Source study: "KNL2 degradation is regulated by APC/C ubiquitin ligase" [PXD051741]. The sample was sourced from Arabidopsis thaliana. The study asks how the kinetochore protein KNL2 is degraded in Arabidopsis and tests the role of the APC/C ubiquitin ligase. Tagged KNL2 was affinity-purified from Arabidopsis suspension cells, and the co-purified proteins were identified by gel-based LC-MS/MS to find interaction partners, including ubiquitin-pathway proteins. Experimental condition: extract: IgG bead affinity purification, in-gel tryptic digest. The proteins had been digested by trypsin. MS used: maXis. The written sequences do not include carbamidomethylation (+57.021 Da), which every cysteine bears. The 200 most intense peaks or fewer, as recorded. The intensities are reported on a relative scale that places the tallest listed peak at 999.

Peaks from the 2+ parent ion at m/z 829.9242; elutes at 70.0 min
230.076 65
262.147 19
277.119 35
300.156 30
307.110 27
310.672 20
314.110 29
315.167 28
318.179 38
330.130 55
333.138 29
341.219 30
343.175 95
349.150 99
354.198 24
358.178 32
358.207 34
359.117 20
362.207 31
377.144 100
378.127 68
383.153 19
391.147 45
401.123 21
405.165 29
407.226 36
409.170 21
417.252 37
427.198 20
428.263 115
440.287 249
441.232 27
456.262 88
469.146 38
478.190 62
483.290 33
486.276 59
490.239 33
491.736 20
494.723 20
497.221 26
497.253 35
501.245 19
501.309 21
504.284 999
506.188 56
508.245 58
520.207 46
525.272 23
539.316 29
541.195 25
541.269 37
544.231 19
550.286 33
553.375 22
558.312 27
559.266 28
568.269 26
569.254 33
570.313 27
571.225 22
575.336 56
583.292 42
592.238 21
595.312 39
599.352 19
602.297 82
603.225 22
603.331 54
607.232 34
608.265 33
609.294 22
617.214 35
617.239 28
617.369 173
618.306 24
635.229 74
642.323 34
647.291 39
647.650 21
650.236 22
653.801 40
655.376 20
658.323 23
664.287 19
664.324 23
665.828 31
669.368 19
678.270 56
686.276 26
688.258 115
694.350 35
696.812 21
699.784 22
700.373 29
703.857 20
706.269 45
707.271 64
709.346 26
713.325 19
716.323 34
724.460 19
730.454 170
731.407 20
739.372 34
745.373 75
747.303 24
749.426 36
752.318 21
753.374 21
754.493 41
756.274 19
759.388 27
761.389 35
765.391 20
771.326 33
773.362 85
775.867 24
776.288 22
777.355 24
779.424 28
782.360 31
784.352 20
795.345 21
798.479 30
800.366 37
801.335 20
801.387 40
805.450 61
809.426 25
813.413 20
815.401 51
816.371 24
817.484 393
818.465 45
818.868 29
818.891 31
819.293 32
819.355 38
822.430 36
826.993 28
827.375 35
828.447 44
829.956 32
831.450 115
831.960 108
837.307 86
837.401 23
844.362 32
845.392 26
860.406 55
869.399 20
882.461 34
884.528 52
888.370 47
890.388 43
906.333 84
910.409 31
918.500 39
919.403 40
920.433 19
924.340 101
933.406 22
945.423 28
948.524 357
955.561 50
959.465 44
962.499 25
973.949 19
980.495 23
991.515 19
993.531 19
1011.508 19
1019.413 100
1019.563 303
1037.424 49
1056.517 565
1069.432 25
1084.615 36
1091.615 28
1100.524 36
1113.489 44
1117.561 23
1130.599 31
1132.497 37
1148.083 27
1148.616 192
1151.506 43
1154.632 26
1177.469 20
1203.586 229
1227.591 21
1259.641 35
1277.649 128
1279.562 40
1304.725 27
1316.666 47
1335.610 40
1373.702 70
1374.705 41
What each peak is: 745.373 y7, 860.406 y8, 959.465 y9, 1056.517 y10, 1203.586 y11, 602.297 y11++, 1316.666 y12, 1373.702 y13, 343.175 b3, 456.262 b4, 603.331 b5, 700.373 b6, 993.531 b9-H2O, 428.263 a4, 575.336 a5, 1374.705 y13 M+1
Putative peptide: VWGLFPVDPLSGEDK, probability 0.99
Mods: none; Molecular formula: C78H115N17O23; Monoisotopic mass: 1657.8352 Da; Precursor mass error: -0.8 ppm; Matched intensity: 15%; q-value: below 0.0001; Measured neutral mass: 1657.834 Da; Residues whose order the peaks leave open: V1-W2, P9-K15